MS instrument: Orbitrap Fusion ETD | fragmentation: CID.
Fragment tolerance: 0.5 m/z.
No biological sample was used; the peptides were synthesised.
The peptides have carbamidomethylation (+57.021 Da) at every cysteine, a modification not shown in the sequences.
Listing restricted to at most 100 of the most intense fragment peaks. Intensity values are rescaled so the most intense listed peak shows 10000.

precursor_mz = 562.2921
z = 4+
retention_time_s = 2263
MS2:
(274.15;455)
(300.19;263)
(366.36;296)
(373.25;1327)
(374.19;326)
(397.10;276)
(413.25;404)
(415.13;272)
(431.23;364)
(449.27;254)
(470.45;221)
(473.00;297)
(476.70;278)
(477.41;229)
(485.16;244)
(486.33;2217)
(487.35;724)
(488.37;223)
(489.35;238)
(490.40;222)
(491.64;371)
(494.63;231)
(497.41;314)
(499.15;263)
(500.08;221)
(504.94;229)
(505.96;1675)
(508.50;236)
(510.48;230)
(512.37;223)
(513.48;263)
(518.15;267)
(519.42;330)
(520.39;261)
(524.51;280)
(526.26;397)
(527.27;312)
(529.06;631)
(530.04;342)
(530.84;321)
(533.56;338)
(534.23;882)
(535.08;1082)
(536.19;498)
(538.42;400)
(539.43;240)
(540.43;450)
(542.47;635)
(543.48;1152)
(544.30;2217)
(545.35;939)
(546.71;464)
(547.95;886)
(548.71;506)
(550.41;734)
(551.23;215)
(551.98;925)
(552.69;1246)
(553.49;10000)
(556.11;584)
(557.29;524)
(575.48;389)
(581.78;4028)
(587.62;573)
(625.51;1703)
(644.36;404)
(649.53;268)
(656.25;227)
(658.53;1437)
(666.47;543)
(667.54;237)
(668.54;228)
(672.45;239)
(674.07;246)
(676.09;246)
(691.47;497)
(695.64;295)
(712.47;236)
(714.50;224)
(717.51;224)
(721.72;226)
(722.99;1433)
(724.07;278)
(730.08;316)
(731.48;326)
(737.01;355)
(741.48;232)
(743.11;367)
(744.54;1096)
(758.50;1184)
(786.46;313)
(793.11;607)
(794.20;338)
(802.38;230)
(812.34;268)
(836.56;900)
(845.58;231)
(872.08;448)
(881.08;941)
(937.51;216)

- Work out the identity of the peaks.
  274.15 -> y2 +VR, 373.25 -> y3 +V, 486.33 -> y4 +L, 644.36 -> y6 +SA, 731.48 -> y7 +S, 415.13 -> b3 +HNY, 656.25 -> b5 +LQ, 722.99 -> b12^2, 758.50 -> b13^2 +A, 535.08 -> b14^3 +S, 881.08 -> b16^2 +SA, 625.51 -> b17^3 +L, 658.53 -> b18^3 +V, 836.56 -> b15-H2O^2, 581.78 -> b16-H2O^3, 374.19 -> y3+i, 487.35 -> y4+i

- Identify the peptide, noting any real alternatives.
  HNYLQNHFYGGLASSALVVR
Reliability: 0.99

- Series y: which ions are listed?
  y2, y3, y4, y6 and y7.

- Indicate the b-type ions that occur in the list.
  b3, b5, b12, b13, b14, b16, b17 and b18.

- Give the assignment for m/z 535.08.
  The signal at m/z 535.08 is annotated b14^3: the first 14 residues (HNYLQNHFYGGLAS), charge 3+.